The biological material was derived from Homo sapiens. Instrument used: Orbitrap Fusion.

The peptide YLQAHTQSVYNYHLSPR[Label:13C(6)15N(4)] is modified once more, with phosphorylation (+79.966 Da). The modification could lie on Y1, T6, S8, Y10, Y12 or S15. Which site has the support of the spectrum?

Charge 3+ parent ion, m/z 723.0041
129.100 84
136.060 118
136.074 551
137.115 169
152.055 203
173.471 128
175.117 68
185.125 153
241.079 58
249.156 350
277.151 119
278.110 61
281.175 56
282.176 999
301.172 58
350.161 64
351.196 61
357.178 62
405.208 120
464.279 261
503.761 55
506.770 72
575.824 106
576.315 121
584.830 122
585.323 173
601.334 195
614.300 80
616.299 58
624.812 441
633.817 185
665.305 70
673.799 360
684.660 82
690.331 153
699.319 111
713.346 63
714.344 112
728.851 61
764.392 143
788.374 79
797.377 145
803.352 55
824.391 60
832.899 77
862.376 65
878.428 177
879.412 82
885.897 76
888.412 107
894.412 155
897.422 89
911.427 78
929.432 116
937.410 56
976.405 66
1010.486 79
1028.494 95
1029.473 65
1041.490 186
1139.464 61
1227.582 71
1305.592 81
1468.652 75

y5++ at 350.161, y5 at 699.319 and b12 at 1468.652 can be matched with the modification on S15, but not with it on Y12. y5 at 699.319, b11 at 1305.592 and b12 at 1468.652 can be explained by S15 but not by Y10. The site that agrees with y5 at 699.319, b8 at 929.432 and b9 at 1028.494 is S15 and not S8. Result: site S15, YLQAHTQSVYNYHLS[Phospho]PR[Label:13C(6)15N(4)].

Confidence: almost certain
Annotated peaks: 282.18 is y2 | 136.07 is Y immonium | 249.16 is a2 | 464.28 is y4-H3PO4 | 601.33 is y5-H3PO4 | 1041.49 is y8-H3PO4 | 878.43 is y7-H3PO4 | 894.41 is b15-H3PO4++ | 185.13 is y1 | 690.33 is p-H3PO4+++ | 797.38 is y13-H3PO4++ | 764.39 is y6-H3PO4 | 405.21 is b3 | 277.15 is b2 | 929.43 is b8 | 714.34 is b6 | 699.32 is y5 | 1028.49 is b9 | 1305.59 is b11 | 614.30 is y10-H3PO4++ | 1010.49 is b9-H2O | 911.43 is b8-H2O | 832.90 is y14-H3PO4++ | 1468.65 is b12 | 1227.58 is y10-H3PO4 | 976.41 is y7 | 862.38 is y6 | 350.16 is y5++ | 1139.46 is y8 | 351.20 is y3-H3PO4 | 728.85 is y12-H3PO4++ | 278.11 is int(YN) | 824.39 is b7-H2O | 301.17 is y5-H3PO4++ | 937.41 is y15-NH3++ | 803.35 is b13++